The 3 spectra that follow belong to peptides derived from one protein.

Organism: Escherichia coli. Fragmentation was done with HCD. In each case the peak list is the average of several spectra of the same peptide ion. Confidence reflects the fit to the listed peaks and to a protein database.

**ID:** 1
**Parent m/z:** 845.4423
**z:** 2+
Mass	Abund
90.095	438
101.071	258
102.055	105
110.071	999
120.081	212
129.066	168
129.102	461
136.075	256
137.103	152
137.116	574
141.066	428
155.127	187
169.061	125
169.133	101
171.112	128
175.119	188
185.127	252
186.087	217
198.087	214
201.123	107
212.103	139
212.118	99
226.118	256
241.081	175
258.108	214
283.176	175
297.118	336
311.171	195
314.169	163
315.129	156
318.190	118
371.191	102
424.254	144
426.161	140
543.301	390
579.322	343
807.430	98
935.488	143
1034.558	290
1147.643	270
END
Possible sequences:
  EGQEVIVQIDK(+8.01)EER(+10.01)	firm
Assigned peaks: 101.071 is immonium Q, 102.055 is a1, 169.061 is b2-H2O, 185.127 is y1, 297.118 is b3-H2O, 314.169 is y2, 315.129 is b3, 426.161 is b4-H2O, 579.322 is y4, 807.430 is y6, 935.488 is y7, 1034.558 is y8, 1147.643 is y9

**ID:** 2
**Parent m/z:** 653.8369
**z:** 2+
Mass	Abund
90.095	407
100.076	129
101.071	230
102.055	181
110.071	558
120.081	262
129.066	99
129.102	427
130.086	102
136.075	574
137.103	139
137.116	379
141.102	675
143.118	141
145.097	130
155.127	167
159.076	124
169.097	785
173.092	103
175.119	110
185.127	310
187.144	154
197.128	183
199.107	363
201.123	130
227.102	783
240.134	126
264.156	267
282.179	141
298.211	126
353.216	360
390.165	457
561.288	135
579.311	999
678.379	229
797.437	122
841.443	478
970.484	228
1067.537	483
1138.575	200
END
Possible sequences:
  APAPEYVPEAPR(+10.01)	firm
Assigned peaks: 102.055 is immonium E, 136.075 is immonium Y, 141.102 is a2, 169.097 is b2, 185.127 is y1, 197.128 is int VP, 199.107 is int PE-CO, 227.102 is int PE, 240.134 is b3, 282.179 is y2, 353.216 is y3, 390.165 is int PEY, 579.311 is y5, 678.379 is y6, 841.443 is y7, 970.484 is y8, 1067.537 is y9, 1138.575 is y10

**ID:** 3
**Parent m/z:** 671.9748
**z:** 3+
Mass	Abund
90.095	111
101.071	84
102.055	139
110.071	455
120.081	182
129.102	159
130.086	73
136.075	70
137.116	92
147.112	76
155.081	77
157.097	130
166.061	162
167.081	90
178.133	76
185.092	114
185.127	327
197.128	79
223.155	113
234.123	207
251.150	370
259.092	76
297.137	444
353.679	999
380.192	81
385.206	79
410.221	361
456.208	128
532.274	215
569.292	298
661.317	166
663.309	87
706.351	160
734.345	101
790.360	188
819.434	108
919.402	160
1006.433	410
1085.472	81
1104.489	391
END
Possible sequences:
  LHEEAM(+15.99)ALPSEEEFAER(+10.01)	firm
Assigned peaks: 102.055 is immonium E, 110.071 is immonium H, 120.081 is immonium F, 157.097 is int PS-CO, 167.081 is int PS-H2O, 185.092 is int PS, 185.127 is y1, 223.155 is a2, 251.150 is b2, 259.092 is int EE, 380.192 is b3, 385.206 is y3, 532.274 is y4, 661.317 is y5, 663.309 is b6-CH4SO, 734.345 is b7-CH4SO, 790.360 is y6, 919.402 is y7, 1006.433 is y8, 1085.472 is y9-H2O

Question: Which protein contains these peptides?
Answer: Ribonuclease E (rne, P21513).

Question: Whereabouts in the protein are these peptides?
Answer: EGQEVIVQIDKEER (96-109), LHEEAMALPSEEEFAER (505-521), APAPEYVPEAPR (1013-1024).

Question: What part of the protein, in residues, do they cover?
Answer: The coverage comes to 43 of 1061 residues, or 4%.